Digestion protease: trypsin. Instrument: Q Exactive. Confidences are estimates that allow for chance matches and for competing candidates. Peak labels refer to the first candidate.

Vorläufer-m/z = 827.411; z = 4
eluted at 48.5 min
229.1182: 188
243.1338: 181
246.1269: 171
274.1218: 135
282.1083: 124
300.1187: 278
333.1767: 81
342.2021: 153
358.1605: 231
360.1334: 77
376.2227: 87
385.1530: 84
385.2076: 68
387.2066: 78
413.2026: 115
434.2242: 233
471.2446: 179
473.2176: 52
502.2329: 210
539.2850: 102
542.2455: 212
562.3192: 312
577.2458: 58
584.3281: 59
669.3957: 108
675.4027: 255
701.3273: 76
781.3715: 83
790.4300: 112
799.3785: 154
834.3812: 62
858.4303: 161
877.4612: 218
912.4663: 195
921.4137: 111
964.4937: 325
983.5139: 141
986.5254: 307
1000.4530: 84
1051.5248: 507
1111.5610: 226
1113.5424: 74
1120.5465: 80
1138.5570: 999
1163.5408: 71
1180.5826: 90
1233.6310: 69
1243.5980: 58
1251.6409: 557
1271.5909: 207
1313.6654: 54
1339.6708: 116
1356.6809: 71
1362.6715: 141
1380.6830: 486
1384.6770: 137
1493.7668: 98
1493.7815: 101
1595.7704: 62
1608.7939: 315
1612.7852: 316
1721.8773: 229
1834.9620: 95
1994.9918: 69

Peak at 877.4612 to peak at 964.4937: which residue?
The residue mass of serine (S) is 87.0320, which matches the gap of 87.0325.

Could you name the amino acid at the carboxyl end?
That is lysine (K).

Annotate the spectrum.
229.1182 int(DL) | 243.1338 int(LE) | 246.1269 int(C(+57.02)L-CO) | 274.1218 int(C(+57.02)L) | 282.1083 b3-NH3 | 300.1187 int(PSD) | 333.1767 y3 | 342.2021 int(LLD) | 358.1605 int(DLE) | 360.1334 int(AQC(+57.02)) | 387.2066 y7-NH3²⁺ | 413.2026 int(PSDL) | 434.2242 y4 | 471.2446 int(LDIE) | 473.2176 int(IAQC(+57.02)) | 502.2329 int(C(+57.02)LLD) | 542.2455 int(PSDLE) | 562.3192 y5 | 675.4027 y6 | 790.4300 y7 | 877.4612 y8 | 964.4937 y9 | 1000.4530 b9 | 1051.5248 y10 | 1113.5424 b10 | 1120.5465 y11-H2O | 1138.5570 y11 | 1233.6310 y12-H2O | 1251.6409 y12 | 1362.6715 y13-H2O | 1380.6830 y13 | 1493.7668 y14 | 1608.7939 y15 | 1721.8773 y16 | 1834.9620 y17 | 1994.9918 y18

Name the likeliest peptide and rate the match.
SNPSDLEKEIAQC(+57.02)LLDIELSSSSDIKTDAK
Est. probability: 0.99